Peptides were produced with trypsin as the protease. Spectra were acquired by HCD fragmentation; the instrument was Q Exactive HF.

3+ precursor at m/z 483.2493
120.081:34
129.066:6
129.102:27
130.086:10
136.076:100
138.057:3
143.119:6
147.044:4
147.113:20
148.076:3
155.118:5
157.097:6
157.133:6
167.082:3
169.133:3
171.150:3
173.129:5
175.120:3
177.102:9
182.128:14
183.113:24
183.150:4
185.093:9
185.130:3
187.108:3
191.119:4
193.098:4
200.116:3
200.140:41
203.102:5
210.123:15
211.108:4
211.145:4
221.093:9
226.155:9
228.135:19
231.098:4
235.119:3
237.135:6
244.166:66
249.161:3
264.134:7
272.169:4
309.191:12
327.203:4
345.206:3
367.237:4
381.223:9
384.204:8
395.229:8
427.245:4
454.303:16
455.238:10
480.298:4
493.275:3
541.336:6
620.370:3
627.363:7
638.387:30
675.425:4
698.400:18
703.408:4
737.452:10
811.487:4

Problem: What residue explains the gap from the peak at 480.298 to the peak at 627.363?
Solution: The residue mass of phenylalanine (F) is 147.068, which matches the gap of 147.065.

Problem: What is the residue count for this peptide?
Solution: Its length is 14 residues.

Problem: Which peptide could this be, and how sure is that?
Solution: YGAGNSSIAFVHPK [0.99]

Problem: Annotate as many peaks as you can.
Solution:
120.081,imm F
129.066,int(GA)
129.102,y1-H2O+
130.086,y1-NH3+
136.076,imm Y
147.113,y1+
157.133,int(IA-CO)
185.130,int(IA)
191.119,y3++
193.098,a2+
221.093,b2+
226.155,y2-H2O+
235.119,int(HP)
237.135,int(VH)
244.166,y2+
264.134,a3+
381.223,y3+
384.204,int(FVH)
455.238,int(AFVH)
480.298,y4+
493.275,y9++
627.363,y5+
698.400,y6+
811.487,y7+

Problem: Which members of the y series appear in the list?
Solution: y1, y2, y3, y4, y5, y6, y7 and y9.